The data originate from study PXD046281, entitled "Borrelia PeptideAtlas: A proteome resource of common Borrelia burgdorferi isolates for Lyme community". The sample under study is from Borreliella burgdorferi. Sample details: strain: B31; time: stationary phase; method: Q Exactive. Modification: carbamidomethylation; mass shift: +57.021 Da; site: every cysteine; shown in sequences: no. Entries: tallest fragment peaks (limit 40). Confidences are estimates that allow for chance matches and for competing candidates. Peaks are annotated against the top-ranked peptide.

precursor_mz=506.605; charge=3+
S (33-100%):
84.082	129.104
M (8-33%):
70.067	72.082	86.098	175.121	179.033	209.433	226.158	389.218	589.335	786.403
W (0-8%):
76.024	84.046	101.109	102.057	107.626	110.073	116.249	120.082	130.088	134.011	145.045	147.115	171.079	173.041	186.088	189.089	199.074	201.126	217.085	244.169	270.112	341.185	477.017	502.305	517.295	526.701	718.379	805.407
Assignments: no assignments
Candidate: unidentified